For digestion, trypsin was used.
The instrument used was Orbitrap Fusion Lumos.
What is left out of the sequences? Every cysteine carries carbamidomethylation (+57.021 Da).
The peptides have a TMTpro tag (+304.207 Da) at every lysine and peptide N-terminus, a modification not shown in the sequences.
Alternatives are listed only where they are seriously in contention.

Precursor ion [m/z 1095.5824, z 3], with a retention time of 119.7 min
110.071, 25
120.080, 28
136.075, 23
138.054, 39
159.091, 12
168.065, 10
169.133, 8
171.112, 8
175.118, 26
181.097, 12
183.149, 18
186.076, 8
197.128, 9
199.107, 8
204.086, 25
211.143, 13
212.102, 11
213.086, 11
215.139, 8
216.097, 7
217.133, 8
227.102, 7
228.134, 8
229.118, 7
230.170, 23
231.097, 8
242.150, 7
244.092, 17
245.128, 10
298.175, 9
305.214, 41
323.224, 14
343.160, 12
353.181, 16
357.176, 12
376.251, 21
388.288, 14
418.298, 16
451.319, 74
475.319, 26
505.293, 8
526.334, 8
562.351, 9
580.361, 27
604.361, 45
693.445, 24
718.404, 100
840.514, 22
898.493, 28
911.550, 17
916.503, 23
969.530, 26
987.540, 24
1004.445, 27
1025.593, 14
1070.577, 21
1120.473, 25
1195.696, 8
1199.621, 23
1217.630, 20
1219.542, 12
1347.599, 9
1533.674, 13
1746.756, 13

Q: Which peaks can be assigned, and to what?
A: b4 718.404, y1 451.319, b3 604.361, intact tag 305.214, b6-18 898.493, immonium F 120.080, y2 580.361, b7-18 969.530, b2 475.319, b7 987.540, y3 693.445, b6 916.503, b9-18 1199.621, y4 840.514, b8-18 1070.577, b1 376.251, b9 1217.630, EN internal 244.092, y5 911.550, y6 1025.593, VEN internal 343.160, IQD internal 357.176, PT-18 internal 181.097, TE-18 internal 213.086, NP internal 212.102, y2-18 562.351, PT internal 199.107, y8 1195.696, AV internal 171.112, LN internal 228.134, TE internal 231.097, IQ internal 242.150, VE internal 229.118, EN-28 internal 216.097

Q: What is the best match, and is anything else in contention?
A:
1. AVENPTATEIQDVCSAVGLNAFLEK, 0.99

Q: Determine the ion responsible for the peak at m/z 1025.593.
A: Ion y6 is the peak at m/z 1025.593: the last 6 residues (NAFLEK), charge 1+.

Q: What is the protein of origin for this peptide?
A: Signal recognition particle 19 kDa protein (Srp19, Q9D7A6), residues 40 to 64 (other genes whose proteins hold it: 1).

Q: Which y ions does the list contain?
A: y1, y2, y3, y4, y5, y6 and y8.